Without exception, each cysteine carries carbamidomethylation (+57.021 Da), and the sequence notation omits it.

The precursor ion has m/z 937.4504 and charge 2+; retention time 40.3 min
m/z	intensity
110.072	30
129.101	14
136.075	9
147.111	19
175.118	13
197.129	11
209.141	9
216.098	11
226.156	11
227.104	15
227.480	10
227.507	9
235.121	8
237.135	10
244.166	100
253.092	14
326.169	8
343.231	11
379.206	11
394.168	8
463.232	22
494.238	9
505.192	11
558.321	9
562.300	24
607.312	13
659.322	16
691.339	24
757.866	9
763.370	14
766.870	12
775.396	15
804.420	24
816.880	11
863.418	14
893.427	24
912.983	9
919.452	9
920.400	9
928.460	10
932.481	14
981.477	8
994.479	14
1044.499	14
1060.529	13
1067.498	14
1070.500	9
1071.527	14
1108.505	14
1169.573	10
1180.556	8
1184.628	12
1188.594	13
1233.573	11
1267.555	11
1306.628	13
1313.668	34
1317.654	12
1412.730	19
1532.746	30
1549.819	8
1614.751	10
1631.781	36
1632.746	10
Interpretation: LQHDLSWTPYEDIEK [confident, 99%]
Mods: none
Elemental formula: C85H124N20O28
Monoisotopic mass: 1872.8894 Da
Backbone bonds with an ion: 8 of 14
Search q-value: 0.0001
Observed mass: 1872.886 Da
Fragment annotation:
H immonium: 110.072
y1-H2O+: 129.101
Y immonium: 136.075
y1+: 147.111
b3+: 379.206
b4+: 494.238
internal PYED: 505.192
b5+: 607.312
y13++: 816.880
b7-NH3+: 863.418
y7+: 893.427
precursor-H2O++: 928.460
b8+: 981.477
y8+: 994.479
b9-H2O+: 1060.529
y9+: 1180.556
y13-H2O+: 1614.751
y13+: 1632.746

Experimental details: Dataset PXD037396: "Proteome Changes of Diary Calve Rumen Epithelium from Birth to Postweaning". Source species: Bos taurus. Recorded for this sample: strain: Holstein; material: rumen epithelium. Digestion was done with trypsin. Acquisition details: instrument Q Exactive HF, fragmentation HCD.